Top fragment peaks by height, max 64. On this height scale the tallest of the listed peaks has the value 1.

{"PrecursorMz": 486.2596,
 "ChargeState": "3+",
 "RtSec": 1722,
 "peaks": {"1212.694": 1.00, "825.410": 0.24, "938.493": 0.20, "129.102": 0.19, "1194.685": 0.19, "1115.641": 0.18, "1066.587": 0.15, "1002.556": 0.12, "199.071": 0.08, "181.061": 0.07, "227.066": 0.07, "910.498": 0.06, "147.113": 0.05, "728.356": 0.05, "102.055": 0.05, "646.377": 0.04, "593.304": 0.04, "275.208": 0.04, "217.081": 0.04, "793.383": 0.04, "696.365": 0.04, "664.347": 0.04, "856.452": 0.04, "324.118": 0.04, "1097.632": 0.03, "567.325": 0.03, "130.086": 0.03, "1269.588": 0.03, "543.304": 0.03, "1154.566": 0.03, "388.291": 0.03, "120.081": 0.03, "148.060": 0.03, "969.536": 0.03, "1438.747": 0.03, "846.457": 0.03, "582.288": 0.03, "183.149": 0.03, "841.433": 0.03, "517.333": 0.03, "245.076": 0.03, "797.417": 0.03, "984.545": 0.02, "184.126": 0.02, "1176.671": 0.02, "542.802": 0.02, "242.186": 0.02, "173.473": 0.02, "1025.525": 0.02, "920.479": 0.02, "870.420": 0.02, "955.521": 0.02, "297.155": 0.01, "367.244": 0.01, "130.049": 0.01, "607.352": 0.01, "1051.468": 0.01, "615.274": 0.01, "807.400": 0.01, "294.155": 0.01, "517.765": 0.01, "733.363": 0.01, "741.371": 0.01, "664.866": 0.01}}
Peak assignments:
102.055: a1
129.102: y1-H2O
130.086: y1-NH3
147.113: y1
217.081: a2
227.066: b2-H2O
242.186: internal LK
245.076: b2
275.208: y2
297.155: b5-H2O 2+
324.118: b3-H2O
367.244: internal PIR
388.291: y3
517.333: y4
567.325: internal PIRAE
593.304: b5-H2O
646.377: y5
664.347: b6-H2O
696.365: internal PIRAEE
793.383: b7-H2O
846.457: y7
984.545: y8-H2O
1002.556: y8
1051.468: b9-H2O
1097.632: y9-H2O
1115.641: y9
1194.685: y10-H2O
1212.694: y10
Peptide candidates:
1. EDPIRAEEELKK, 0.99
Modifications: none; Molecular formula: C62H105N17O23; Calculated monoisotopic mass: 1455.7569 Da; Explained intensity: 63%; Source protein: Phospholipase D1 (PLD1, Q13393); Taxon: Homo sapiens; Observed mass: 1455.757 Da; Stretches of unproven order: E1-D2, A6-E7

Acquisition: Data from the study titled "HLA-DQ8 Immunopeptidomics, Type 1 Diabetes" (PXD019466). The biological source of the sample is Homo sapiens. Sample conditions: material: B lymphoblastoid cells (EBV-transformed), HLA-DQ8 immunopurified peptides; extract: anti-HLA-DQ immunoaffinity, acid elution. Prep note: protease digestion skipped. Acquisition instrument: Orbitrap Fusion.